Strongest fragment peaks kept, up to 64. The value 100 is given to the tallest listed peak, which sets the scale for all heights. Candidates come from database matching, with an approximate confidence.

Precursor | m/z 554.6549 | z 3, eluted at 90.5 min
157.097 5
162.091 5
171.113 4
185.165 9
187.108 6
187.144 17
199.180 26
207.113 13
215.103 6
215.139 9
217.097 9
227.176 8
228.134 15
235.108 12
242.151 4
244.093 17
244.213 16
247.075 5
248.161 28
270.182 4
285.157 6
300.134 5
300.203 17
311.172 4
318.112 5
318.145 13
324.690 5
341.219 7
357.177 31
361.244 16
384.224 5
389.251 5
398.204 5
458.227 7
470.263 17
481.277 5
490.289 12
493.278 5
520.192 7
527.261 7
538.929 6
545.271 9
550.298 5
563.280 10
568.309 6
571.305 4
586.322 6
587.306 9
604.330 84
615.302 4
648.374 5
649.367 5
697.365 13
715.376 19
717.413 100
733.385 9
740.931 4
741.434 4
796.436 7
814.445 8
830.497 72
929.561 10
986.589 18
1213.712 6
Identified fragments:
ion	m/z
y2 +TK	248.161
y3 +L	361.244
y4 +E	490.289
y5 +N	604.330
y6 +I	717.413
y7 +L	830.497
y8 +V	929.561
y9 +G	986.589
y12 +GGI	1213.712
b2 +FS	235.108
b6	563.280
b8 +IG	733.385
y5-H2O	586.322
y5-NH3	587.306
b2-H2O	217.097
b3-H2O	318.145
b6-H2O	545.271
b8-H2O	715.376
b9-H2O	814.445
a2	207.113
int. GV	157.097
int. IG	171.113
int. TI-CO	187.144
int. LI-CO	199.180
int. TI	215.139
int. LI	227.176
int. IN	228.134
int. NE	244.093
int. IGV	270.182
int. GGIG	285.157
int. LIN	341.219
int. INE	357.177
int. NELT	458.227
int. LINE	470.263
Best match: FSTIGGIGVLINELTK
Chance of being right: 0.99
Alternatives: none
Modifications: none
Monoisotopic mass: 1660.9400 Da
Error: +1.7 ppm
From protein: Glycosyltransferase, putative (EHI_085980, C4M353)
Organism: Entamoeba histolytica
Precursor neutral mass: 1660.943 Da
Order not fixed by the main ion series: F1-S2, T3-I4, T15-K16

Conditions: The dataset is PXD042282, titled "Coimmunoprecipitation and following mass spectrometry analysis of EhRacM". Sample source (organism): Entamoeba histolytica HM-1:IMSS. The study asks which proteins bind the Rho small GTPase EhRacM, a negative regulator of macropinocytosis in Entamoeba histolytica. HA-tagged EhRacM and an empty HA vector (mock) were expressed in trophozoites, crosslinked, and immunoprecipitated with anti-HA. Three independent co-IP pairs were analysed by shotgun proteomics. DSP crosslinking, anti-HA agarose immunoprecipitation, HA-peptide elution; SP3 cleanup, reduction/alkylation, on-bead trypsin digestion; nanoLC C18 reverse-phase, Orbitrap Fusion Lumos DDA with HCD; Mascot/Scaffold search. Sample conditions: strain: HM-1:IMSS; material: trophozoites; genotype: empty vector (pEhEx-HA mock); treatment: DSP crosslinking; medium: BIS medium; extract: anti-HA co-immunoprecipitation eluate. Digestion of the proteins employed trypsin. Instrument used: Orbitrap Fusion Lumos.